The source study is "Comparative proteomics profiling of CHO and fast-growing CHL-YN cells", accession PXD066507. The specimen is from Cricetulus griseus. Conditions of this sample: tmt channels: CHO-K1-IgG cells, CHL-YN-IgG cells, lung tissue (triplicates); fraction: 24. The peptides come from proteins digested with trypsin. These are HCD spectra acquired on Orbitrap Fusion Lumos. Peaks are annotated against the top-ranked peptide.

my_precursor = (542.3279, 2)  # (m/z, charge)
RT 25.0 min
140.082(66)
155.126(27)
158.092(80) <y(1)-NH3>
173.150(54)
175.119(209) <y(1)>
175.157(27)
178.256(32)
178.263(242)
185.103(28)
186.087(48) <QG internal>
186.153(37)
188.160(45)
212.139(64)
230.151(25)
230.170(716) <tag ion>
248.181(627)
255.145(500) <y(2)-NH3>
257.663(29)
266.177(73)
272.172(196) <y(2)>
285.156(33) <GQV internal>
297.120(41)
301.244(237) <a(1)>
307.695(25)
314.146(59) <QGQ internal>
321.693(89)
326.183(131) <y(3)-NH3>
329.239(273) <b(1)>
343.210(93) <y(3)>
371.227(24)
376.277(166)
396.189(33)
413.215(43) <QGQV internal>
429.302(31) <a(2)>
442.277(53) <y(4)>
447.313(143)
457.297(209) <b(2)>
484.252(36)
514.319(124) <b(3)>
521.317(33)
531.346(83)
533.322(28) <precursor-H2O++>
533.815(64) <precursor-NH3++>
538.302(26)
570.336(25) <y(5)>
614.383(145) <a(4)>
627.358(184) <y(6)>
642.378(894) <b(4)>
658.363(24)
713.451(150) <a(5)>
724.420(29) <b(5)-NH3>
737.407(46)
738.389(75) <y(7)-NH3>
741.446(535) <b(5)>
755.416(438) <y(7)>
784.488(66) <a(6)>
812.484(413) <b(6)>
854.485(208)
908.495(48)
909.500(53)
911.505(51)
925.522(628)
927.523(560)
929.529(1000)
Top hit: [+229.1629]-VQGQVAPR (0.99)
Monoisotopic mass: 1082.6399 Da | Error: +1.2 ppm | Explained intensity: 56% | Bonds covered: 7 of 7 | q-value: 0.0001 | Observed mass: 1082.641 Da | Stretches of unproven order: none